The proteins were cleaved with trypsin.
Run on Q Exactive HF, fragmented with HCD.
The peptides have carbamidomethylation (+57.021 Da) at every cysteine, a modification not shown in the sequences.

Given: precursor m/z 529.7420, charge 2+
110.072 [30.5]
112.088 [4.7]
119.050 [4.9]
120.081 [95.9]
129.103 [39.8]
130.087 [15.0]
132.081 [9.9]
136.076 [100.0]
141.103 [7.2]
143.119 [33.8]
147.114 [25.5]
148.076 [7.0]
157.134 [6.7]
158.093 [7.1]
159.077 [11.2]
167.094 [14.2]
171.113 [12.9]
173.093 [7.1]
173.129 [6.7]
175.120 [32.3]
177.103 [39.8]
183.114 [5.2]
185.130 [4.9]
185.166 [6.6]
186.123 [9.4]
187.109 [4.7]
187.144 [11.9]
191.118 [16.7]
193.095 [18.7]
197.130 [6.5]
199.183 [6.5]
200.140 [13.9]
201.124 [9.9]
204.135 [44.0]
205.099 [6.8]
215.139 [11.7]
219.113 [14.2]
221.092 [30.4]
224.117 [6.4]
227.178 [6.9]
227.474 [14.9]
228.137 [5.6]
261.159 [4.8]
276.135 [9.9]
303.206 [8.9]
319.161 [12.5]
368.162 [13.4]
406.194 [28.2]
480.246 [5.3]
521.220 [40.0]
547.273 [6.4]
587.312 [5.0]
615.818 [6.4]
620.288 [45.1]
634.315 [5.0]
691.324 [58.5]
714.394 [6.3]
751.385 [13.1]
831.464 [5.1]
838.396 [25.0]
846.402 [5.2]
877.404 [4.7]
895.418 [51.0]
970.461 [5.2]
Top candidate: YGFAVDSDGK (almost certain)
PTMs: none
Monoisotopic mass: 1057.4716 Da
Share of listed intensity explained: 70%
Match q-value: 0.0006
Explained peaks: 120.081 -> F immonium, 129.103 -> y1-H2O+, 130.087 -> y1-NH3+, 136.076 -> Y immonium, 143.119 -> int. AV-CO, 147.114 -> y1+, 171.113 -> int. AV, 177.103 -> int. GF-CO, 186.123 -> y2-H2O+, 187.109 -> y2-NH3+, 191.118 -> int. FA-CO, 193.095 -> a2+, 204.135 -> y2+, 205.099 -> int. GF, 219.113 -> int. FA, 221.092 -> b2+, 276.135 -> int. GFA, 319.161 -> y3+, 368.162 -> b3+, 406.194 -> y4+, 521.220 -> y5+, 620.288 -> y6+, 691.324 -> y7+, 838.396 -> y8+, 877.404 -> y9-H2O+, 895.418 -> y9+